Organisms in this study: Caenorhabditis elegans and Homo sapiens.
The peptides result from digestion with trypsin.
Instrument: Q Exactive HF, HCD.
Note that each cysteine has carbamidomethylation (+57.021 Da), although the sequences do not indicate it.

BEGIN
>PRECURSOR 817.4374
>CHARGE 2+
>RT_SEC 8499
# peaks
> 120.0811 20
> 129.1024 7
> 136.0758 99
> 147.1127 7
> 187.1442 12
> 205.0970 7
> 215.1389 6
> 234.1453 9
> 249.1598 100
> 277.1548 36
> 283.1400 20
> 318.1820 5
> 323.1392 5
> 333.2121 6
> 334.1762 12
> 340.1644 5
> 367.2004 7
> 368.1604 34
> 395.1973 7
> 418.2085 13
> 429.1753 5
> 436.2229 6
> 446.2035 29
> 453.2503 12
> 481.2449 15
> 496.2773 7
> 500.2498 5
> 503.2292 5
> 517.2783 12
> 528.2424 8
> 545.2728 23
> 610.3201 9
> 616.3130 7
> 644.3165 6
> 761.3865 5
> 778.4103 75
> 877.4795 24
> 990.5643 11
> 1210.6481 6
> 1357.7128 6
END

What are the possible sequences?
YIFGYIVPANYVSK (prob. 0.99)

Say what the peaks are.
y1 +K 147.11, y2 +S 234.15, y3 +V 333.21, y4 +Y 496.28, y5 +N 610.32, y7 +PA 778.41, y8 +V 877.48, y9 +I 990.56, y11 +GY 1210.65, y12 +F 1357.71, b2 +YI 277.15, b4 +FG 481.24, y1-H2O 129.10, y7-NH3 761.39, a2 249.16, a4 453.25, int FG 205.10, int PAN 283.14, int IFG 318.18, int GYI 334.18, int FGY 368.16, int PANY 446.20, int PANYV 545.27, immonium F 120.08, immonium Y 136.08

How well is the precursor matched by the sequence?
The error is +3.1 ppm, given a calculated m/z of 817.4349.

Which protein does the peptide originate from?
Probable ATP synthase subunit g 1, mitochondrial (asg-1, P90921, Caenorhabditis elegans), residues 101 to 114.

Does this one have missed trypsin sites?
Zero.